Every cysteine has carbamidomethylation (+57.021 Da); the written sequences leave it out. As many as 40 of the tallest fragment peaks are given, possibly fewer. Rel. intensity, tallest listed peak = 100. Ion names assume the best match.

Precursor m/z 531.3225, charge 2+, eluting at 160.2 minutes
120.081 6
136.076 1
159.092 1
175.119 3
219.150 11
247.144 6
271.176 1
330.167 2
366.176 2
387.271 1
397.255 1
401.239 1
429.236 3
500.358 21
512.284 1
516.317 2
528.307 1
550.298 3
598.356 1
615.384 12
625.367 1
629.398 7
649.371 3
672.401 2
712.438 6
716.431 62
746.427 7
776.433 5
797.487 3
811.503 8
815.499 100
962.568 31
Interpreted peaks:
- 175.119: y1 +R
- 387.271: y3 +VI
- 500.358: y4 +L
- 615.384: y5 +D
- 716.431: y6 +T
- 815.499: y7 +V
- 962.568: y8 +F
- 247.144: b2 +VF
- 271.176: y2-NH3
- 598.356: y5-NH3
- 797.487: y7-H2O
- 219.150: a2
- 330.167: internal-TDL
- 429.236: internal-VTDL
- 120.081: immonium F
Best hit: VFVTDLVIR
Confidence: 0.99
Alternatives: -
PTMs: none | Calculated mass: 1060.6281 Da | Error: +2.2 ppm | Cleavages seen: 7 of 8 | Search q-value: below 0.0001 | Protein: Exportin, putative (BN1205_002330, B9QCZ2) | Taxon: Toxoplasma gondii | Observed mass: 1060.630 Da

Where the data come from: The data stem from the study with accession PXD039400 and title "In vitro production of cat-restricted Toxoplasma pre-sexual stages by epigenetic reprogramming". Organisms in this study: Homo sapiens and Toxoplasma gondii RH. The sample: strain: RH AP2XII-1 mAID / AP2XI-2 mAID; material: infected human foreskin fibroblast cells; genotype: AP2XII-1 and AP2XI-2 conditional double knockdown (auxin-inducible degron); treatment: indole-3-acetic acid (AP2 depletion); time: 48 h; medium: DMEM with 10% fetal bovine serum. The protein sample was treated with trypsin for digestion. Run on Q Exactive HF.